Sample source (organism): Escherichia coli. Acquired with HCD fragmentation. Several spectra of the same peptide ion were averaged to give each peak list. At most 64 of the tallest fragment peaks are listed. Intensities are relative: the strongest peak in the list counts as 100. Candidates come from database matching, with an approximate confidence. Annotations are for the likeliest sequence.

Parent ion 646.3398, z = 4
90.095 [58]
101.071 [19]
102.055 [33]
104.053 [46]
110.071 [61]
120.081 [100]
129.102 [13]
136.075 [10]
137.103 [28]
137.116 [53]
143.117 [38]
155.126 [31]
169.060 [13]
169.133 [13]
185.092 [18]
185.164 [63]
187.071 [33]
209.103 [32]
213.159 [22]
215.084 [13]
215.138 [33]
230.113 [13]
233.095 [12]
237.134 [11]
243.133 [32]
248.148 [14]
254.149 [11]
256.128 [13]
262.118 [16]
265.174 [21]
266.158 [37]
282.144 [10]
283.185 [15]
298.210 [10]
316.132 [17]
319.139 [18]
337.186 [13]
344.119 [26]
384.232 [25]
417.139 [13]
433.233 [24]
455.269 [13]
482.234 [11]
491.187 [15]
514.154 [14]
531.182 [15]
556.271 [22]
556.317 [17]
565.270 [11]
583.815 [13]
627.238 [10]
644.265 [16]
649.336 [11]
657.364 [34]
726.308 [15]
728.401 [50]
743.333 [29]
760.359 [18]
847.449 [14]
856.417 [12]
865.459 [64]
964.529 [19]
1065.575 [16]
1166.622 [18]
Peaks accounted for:
155.126 → y1
283.185 → y2
384.232 → y3
455.269 → y4
556.317 → y5
657.364 → y6
728.401 → y7
865.459 → y8
433.233 → y8++
964.529 → y9
1065.575 → y10
1166.622 → y11
583.815 → y11++
649.336 → y12++
213.159 → b2
556.271 → b5
760.359 → b7
137.116 → y1-H2O
265.174 → y2-H2O
266.158 → y2-NH3
847.449 → y8-H2O
743.333 → b7-NH3
856.417 → b8-NH3
185.164 → a2
169.060 → internal-EG-H2O
187.071 → internal-EG
209.103 → internal-HA
215.084 → internal-MT-H2O
215.138 → internal-IE-CO
230.113 → internal-TQ
233.095 → internal-MT
237.134 → internal-VH
243.133 → internal-IE
262.118 → internal-NF
319.139 → internal-NFG
344.119 → internal-NDN
491.187 → internal-NDNF
101.071 → Imm-Q
102.055 → Imm-E
104.053 → Imm-M
110.071 → Imm-H
120.081 → Imm-F
Possible sequences: {"VINDNFGIIEGLMTTVHATTATQK[Label:13C(6)15N(2)]": 0.99}
Modified residues: a heavy SILAC label on K24; Formula: C106[13C]6H184N28[15N]2O37S; Theoretical neutral mass: 2581.3301 Da; Order not shown by the fragments: V1-I2, N3-N5, F6-G7, I8-L12